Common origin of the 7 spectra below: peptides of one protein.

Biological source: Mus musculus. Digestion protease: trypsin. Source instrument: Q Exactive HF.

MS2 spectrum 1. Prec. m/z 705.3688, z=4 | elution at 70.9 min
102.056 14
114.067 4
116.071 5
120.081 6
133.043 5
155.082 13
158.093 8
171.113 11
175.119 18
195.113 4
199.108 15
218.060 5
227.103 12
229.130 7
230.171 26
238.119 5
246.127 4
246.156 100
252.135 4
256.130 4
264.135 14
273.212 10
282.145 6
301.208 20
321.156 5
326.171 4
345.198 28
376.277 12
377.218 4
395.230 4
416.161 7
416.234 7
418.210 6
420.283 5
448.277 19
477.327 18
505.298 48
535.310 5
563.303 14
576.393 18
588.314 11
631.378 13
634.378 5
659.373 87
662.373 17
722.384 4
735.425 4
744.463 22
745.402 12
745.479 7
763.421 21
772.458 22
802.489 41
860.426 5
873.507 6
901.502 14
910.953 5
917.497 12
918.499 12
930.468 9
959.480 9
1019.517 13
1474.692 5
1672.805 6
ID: (+229.16)-AFGPGLEPTGC(+57.02)IVDRPAEFTIDAR (high, 99%)
Ions assigned:
ion	m/z
y2	246.156
b5	659.373
b3	505.298
intact tag	230.171
a6	744.463
b6	772.458
b1	301.208
b2	448.277
y1	175.119
int PT	199.108
b7	901.502
Imm-E	102.056
y9	1019.517
int GP	155.082
a5	631.378
int EP	227.103
int GL	171.113
y10^2	588.314
a1	273.212
y17^2	959.480
y1-NH3	158.093
int PTGC(+57.02)	416.161
y2-NH3	229.130
a7	873.507
Imm-F	120.081
y16^2	910.953
a2	420.283
int GC(+57.02)	218.060
int PTG-H2O	238.119
y15^2	860.426
Imm-C(cam)	133.043
y6	722.384
int PTG	256.130

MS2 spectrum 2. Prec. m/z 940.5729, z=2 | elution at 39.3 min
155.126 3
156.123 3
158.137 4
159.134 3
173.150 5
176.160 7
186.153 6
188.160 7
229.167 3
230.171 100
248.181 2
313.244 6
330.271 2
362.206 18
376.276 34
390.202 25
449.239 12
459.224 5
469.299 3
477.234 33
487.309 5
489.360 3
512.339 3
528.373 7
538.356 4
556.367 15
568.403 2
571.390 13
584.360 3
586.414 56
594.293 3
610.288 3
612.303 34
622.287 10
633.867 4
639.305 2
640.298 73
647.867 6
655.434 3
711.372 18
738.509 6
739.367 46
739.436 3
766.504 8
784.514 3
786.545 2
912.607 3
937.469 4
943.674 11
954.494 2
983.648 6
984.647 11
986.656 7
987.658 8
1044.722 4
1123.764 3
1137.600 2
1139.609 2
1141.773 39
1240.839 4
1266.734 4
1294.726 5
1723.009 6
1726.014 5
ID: (+229.16)-C(+57.02)SYVPTK(+229.16)PIK(+229.16) (high, 99%)
Ions assigned:
ion	m/z
intact tag	230.171
b3	640.298
y3	586.414
b4	739.367
y6	1141.773
a3	612.303
y1	376.276
b2	477.234
b1	390.202
a1	362.206
a4	711.372
int PTK(+229.16)	556.367
y6^2	571.390
a2	449.239
y4	943.674
b3-H2O	622.287
int PTK(+229.16)PI	766.504
b7^2	647.867
b7	1294.726
b2-H2O	459.224
y5	1044.722
a7	1266.734
b6	937.469
int PTK(+229.16)-H2O	538.356
y7	1240.839
int VPTK(+229.16)	655.434
y2	489.360
y6-H2O	1123.764
y3-H2O	568.403

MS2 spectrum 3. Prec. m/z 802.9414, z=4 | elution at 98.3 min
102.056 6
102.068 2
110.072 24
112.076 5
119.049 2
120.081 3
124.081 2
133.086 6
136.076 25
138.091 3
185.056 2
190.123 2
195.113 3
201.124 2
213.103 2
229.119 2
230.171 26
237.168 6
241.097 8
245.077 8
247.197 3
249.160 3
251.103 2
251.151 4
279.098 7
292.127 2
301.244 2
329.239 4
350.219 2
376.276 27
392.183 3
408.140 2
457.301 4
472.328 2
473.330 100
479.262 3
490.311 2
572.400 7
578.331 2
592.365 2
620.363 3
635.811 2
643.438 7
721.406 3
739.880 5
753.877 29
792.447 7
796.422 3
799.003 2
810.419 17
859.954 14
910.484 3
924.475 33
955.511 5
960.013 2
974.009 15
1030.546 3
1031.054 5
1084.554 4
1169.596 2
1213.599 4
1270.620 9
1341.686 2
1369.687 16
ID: (+229.16)-VQYTAYEEGVHLVEVLYDEVAVPK(+229.16) (high, 99%)
Ions assigned:
ion	m/z
y2	473.330
b14^2	924.475
b11^2	753.877
y1	376.276
intact tag	230.171
Imm-Y	136.076
Imm-H	110.072
b12^2	810.419
b10	1369.687
b15^2	974.009
b13^2	859.954
b9	1270.620
int DE	245.077
b5	792.447
y4	643.438
y3	572.400
int YD	279.098
y2^2	237.168
Imm-E	102.056
b16^2 M+1	1031.054
b6	955.511
b7	1084.554
b1	329.239
b2	457.301
b8	1213.599
int HL	251.151
b16^2	1030.546
int HLVE	479.262
int LYD	392.183
b3	620.363
b4	721.406
b18^2	1169.596
int YD-CO	251.103
a10	1341.686
int YDE	408.140
int VE-CO	201.124
int VHL	350.219
int QY	292.127
a1	301.244
int VE	229.119
a3	592.365

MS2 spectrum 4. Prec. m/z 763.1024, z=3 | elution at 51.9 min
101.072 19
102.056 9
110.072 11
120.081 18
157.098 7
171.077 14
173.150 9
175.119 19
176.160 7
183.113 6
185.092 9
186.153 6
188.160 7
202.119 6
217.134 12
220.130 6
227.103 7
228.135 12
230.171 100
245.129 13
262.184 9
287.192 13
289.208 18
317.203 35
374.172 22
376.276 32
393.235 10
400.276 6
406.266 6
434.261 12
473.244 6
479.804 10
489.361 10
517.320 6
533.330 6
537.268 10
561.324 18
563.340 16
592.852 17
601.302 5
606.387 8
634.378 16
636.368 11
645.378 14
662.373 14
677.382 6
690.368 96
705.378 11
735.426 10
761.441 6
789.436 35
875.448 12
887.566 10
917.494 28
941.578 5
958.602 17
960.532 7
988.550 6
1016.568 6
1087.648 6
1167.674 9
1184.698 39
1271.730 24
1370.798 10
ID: (+229.16)-SPFEVQVSPEAGAQK(+229.16)VR (high, 99%)
Ions assigned:
ion	m/z
intact tag	230.171
b4	690.368
y9	1184.698
b5	789.436
b1	317.203
b6	917.494
y10	1271.730
int PFE	374.172
y1	175.119
Imm-Q	101.072
b3	561.324
a1	289.208
Imm-F	120.081
y9^2	592.852
y7	958.602
a4	662.373
int PF	245.129
int VQ	228.135
int PF-CO	217.134
y10^2	636.368
y7^2	479.804
y6	887.566
y11	1370.798
int SP	185.092
y9-NH3	1167.674
Imm-E	102.056
int SP-CO	157.098
int PE	227.103
int PFEV	473.244
y8	1087.648
b7	1016.568
a5	761.441
a3	533.330
int PFEVQ	601.302
y7-NH3	941.578

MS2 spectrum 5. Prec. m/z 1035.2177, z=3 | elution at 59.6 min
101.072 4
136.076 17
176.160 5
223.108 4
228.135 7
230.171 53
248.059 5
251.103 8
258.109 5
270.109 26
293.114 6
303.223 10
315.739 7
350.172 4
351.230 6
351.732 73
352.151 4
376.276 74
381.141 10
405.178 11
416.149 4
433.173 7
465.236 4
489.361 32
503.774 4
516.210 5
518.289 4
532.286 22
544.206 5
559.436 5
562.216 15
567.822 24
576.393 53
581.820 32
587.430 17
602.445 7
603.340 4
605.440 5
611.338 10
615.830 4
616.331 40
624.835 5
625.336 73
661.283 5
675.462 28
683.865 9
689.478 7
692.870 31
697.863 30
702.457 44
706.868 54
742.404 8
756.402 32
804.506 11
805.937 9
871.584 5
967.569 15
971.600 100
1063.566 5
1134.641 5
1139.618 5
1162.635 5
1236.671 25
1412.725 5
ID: (+229.16)-K(+229.16)DGSC(+57.02)GVSYVVQEPGDYEVSIK(+229.16) (high, 99%)
Ions assigned:
ion	m/z
y1	376.276
b8^2	625.336
b2^2	351.732
b9^2	706.868
intact tag	230.171
y3	576.393
b2	702.457
b8-H2O^2	616.331
y2	489.361
b10^2	756.402
b7^2	581.820
b9-H2O^2	697.863
y4	675.462
int PGD	270.109
y9	1236.671
b6^2	532.286
b1	587.430
Imm-Y	136.076
y6	967.569
int PGDYE	562.216
y5	804.506
b11^2	805.937
int SY	251.103
int VQ	228.135
int PGDY	433.173
int YE	293.114
b7	1162.635
b9	1412.725
int QE	258.109
a7	1134.641
a1	559.436
y8	1139.618
int PGDYEV	661.283
b6	1063.566
int SY-CO	223.108
Imm-Q	101.072
b5^2	503.774
int VSY	350.172

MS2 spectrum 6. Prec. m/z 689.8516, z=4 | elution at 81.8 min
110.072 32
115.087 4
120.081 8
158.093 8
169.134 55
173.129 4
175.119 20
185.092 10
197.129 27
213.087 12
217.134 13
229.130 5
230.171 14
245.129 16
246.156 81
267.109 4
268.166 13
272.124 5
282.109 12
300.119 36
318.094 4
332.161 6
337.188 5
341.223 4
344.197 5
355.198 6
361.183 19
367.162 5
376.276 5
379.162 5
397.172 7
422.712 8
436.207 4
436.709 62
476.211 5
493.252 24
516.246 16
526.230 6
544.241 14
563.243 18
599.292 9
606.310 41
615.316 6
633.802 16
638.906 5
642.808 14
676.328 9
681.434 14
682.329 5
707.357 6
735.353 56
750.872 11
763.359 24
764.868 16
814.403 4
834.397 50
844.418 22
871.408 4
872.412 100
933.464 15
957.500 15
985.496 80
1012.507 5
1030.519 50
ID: (+229.16)-FNDEHIPDSPFVVPVASLSDDAR (high, 99%)
Ions assigned:
ion	m/z
b5	872.412
y2	246.156
b6	985.496
b5^2	436.709
b4	735.353
int VP-CO	169.134
y8	834.397
y10	1030.519
b3	606.310
int PDS	300.119
Imm-H	110.072
int VP	197.129
y7	763.359
b6^2	493.252
a5	844.418
y1	175.119
y3	361.183
y5	563.243
b11^2	764.868
b9-H2O^2	633.802
int PF	245.129
a6	957.500
y9	933.464
b9^2	642.808
int PDSPF	544.241
intact tag	230.171
int PF-CO	217.134
int PVA	268.166
int PDS-H2O	282.109
int PD	213.087
int SP	185.092
b8^2	599.292
y6	676.328
Imm-F	120.081
y1-NH3	158.093
int PDSP	397.172
int PVAS	355.198
a4	707.357
int SPF	332.161
y2-NH3	229.130
int PFV	344.197
b10-H2O^2	682.329
y10-H2O	1012.507
y4	476.211
int EH	267.109
int SDD	318.094
b12^2	814.403

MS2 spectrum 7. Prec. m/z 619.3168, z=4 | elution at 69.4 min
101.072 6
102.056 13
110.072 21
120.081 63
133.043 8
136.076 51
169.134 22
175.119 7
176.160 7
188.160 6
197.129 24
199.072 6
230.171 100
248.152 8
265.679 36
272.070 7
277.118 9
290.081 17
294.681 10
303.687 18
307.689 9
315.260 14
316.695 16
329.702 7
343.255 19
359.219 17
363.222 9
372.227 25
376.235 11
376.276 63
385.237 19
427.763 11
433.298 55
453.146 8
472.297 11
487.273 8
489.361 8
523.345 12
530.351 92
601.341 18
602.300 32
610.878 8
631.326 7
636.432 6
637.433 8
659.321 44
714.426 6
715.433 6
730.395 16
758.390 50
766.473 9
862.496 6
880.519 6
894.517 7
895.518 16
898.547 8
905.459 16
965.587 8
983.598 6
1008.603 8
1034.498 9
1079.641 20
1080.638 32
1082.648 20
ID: (+229.16)-EAGDGVFEC(+57.02)EYYPVVPGK(+229.16) (high, 99%)
Ions assigned:
ion	m/z
intact tag	230.171
y3	530.351
Imm-F	120.081
y1	376.276
y2	433.298
Imm-Y	136.076
b6	758.390
b5	659.321
y3^2	265.679
b4	602.300
int PV	197.129
int PV-CO	169.134
int EC(+57.02)	290.081
a6	730.395
b7	905.459
Imm-E	102.056
b8	1034.498
int FE	277.118
Imm-C(cam)	133.043
b3	487.273
int C(+57.02)EY	453.146
int EC(+57.02)-H2O	272.070
a5	631.326

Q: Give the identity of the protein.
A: Filamin-C (Flnc, Q8VHX6).